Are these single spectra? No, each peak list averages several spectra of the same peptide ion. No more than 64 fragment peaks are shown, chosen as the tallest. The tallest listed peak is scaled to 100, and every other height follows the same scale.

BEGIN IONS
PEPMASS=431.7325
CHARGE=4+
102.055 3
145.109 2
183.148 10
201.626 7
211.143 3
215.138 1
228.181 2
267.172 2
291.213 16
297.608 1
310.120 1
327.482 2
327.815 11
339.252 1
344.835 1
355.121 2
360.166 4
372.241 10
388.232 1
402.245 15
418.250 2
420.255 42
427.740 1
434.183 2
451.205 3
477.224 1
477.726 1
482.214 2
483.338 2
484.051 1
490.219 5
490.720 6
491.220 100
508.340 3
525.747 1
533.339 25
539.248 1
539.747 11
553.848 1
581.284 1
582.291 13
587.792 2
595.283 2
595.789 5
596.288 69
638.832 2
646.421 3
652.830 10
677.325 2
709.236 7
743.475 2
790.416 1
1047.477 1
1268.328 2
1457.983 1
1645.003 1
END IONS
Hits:
- [+144.1021]-EC[+57.0215]C[+57.0215]DK[+144.1021]PLLEK[+144.1021], firm
Chemical formula: C65[13C]9H126N17[15N]3O22S2
Monoisotopic mass: 1722.9010 Da
Backbone bonds with an ion: 7 of 9
Order not shown by the fragments: E1-C2, C3-D4
Ion assignments: 491.220 = b5²⁺ | 596.288 = b7²⁺ | 420.255 = y2 | 533.339 = y3 | 291.213 = y1 | 402.245 = y2-H2O | 539.747 = b6²⁺ | 652.830 = b8²⁺ | 372.241 = y5²⁺ | 183.148 = int PL-CO | 201.626 = y2-H2O²⁺ | 709.236 = b4 | 102.055 = imm E | 508.340 = y6²⁺ | 646.421 = y4 | 211.143 = int PL | 743.475 = y5 | 145.109 = cleaved tag | 482.214 = b5-H2O²⁺ | 483.338 = int K[+144.1021]PL | 267.172 = y3²⁺ | 434.183 = b2 | 388.232 = int DK[+144.1021]

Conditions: Species of origin: Plasmodium falciparum. Note that fragmentation was by HCD.